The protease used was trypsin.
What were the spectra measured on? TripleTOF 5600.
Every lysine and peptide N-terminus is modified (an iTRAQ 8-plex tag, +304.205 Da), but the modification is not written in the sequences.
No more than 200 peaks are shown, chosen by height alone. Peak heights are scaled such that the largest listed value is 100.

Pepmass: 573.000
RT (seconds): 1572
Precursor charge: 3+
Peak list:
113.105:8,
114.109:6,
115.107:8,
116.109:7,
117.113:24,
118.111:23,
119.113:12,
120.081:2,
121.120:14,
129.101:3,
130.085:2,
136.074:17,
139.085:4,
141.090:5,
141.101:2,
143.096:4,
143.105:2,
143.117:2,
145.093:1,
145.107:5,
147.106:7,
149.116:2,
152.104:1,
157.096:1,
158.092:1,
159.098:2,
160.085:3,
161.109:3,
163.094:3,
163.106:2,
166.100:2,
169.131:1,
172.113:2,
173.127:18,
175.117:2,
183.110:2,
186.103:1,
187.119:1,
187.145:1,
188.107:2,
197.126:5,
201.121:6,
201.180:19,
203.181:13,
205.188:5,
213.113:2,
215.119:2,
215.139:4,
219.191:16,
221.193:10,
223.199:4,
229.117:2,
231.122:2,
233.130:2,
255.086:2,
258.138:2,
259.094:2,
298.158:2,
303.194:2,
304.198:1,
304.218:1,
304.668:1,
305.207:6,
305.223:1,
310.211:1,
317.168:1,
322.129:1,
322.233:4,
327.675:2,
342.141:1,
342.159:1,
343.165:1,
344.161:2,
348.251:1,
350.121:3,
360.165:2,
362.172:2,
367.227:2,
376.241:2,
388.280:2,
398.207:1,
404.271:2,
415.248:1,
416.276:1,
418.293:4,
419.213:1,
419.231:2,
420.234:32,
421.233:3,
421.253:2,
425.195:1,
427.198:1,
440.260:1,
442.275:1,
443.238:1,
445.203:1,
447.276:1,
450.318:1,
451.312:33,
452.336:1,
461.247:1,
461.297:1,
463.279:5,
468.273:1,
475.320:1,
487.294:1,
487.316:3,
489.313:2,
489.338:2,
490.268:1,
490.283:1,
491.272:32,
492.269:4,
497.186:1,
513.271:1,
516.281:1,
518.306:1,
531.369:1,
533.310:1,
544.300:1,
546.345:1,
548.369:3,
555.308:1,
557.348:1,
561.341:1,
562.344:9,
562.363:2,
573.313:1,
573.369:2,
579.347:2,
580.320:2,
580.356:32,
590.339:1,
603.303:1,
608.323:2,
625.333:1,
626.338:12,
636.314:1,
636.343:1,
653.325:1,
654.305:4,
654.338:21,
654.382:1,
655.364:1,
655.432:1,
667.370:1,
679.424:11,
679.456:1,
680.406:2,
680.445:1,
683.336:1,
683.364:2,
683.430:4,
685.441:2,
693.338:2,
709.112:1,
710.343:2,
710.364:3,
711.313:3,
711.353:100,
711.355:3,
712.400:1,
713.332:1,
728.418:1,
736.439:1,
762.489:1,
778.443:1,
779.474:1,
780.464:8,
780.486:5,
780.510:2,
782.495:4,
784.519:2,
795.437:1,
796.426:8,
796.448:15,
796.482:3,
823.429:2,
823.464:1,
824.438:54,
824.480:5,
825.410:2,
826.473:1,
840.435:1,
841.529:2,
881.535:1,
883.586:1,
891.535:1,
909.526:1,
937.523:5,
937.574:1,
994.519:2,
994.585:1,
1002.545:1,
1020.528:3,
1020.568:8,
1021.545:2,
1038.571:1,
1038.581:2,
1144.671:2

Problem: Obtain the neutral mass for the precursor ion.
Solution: Result 1715.978 Da; calc: (m/z − 1.00728) × 3.

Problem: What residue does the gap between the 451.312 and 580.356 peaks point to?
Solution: A gap of 129.044 fits glutamate (E), residue mass 129.043.

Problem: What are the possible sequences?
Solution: DAYGLITVEK
Posterior probability: 0.99

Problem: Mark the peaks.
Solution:
- tag reporter, 113.105
- tag reporter, 114.109
- tag reporter, 115.107
- tag reporter, 116.109
- tag reporter, 117.113
- tag reporter, 118.111
- tag reporter, 119.113
- tag reporter, 121.120
- immonium Y, 136.074
- int(TV-CO), 173.127
- int(TV-H2O), 183.110
- int(IT-H2O), 197.126
- int(TV), 201.121
- int(IT), 215.139
- int(VE), 229.117
- b1+, 420.234
- y5++, 447.276
- y1+, 451.312
- a2+, 463.279
- b2+, 491.272
- y2-H2O+, 562.344
- y2+, 580.356
- a3+, 626.338
- b3+, 654.338
- y3+, 679.424
- a4+, 683.364
- b4-H2O+, 693.338
- b4+, 711.355
- y4+, 780.464
- a5+, 796.448
- b5+, 824.438
- a6+, 909.526
- b6+, 937.523
- b7+, 1038.571

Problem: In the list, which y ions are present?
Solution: y1, y2, y3, y4 and y5.

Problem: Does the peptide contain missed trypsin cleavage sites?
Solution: The peptide contains none.

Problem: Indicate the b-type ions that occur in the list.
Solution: b1, b2, b3, b4, b5, b6 and b7.

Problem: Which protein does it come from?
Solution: Peptide chain release factor subunit 1 (prf1, A0A097QV87), residues 138 to 147.